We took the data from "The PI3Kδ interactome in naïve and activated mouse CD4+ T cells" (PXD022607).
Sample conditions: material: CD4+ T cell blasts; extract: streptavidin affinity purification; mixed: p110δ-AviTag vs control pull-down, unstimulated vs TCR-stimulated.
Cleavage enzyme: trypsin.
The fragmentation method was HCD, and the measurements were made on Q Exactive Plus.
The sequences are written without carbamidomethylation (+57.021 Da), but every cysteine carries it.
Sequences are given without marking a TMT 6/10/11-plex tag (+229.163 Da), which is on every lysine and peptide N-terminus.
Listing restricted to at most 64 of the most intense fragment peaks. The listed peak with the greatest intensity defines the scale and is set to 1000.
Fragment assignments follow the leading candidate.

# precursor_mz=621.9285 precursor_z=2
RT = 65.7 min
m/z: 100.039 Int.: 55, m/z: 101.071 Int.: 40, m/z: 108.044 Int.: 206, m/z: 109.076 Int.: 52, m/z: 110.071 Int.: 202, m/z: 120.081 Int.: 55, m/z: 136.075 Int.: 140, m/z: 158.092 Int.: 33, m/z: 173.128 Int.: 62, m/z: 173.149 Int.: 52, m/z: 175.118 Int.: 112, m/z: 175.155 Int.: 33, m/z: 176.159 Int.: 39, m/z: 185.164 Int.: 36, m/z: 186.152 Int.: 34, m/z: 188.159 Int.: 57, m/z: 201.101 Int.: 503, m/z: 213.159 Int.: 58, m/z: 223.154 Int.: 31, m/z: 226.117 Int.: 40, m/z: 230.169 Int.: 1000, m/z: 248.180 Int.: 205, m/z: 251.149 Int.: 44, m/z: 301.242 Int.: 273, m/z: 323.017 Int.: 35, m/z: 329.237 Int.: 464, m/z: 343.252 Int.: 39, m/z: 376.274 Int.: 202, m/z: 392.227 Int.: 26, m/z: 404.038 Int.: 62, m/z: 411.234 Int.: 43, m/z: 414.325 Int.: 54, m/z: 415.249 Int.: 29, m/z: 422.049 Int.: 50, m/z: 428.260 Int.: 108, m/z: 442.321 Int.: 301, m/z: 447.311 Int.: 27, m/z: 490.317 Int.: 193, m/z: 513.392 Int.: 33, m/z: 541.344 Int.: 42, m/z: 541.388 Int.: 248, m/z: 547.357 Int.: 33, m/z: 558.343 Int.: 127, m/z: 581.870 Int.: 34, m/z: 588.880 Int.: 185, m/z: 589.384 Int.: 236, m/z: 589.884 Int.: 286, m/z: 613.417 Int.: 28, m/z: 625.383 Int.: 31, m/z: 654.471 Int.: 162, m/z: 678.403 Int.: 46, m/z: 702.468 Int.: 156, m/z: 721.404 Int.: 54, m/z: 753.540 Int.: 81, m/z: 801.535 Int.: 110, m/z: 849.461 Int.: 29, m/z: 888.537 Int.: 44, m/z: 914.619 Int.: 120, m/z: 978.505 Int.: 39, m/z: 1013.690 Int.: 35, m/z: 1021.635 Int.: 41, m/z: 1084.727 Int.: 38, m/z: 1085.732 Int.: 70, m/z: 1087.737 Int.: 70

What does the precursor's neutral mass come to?
In daltons, 1241.842, from (m/z − 1.00728) × 2.

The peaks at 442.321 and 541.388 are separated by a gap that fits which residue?
Observed difference: 99.067. Matching residue: valine (V). Residue mass: 99.068.

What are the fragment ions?
y1 376.274, y2 490.317, y3 589.384, y4 702.468, y5 801.535, y6 914.619, b1 329.237, b2 442.321, b3 541.388, b4 654.471, b5 753.540, a1 301.242, a2 414.325, a3 513.392, p-NH3^2 613.417, whole tag 230.169

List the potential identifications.
1. VIVLVNK (prob. 99%)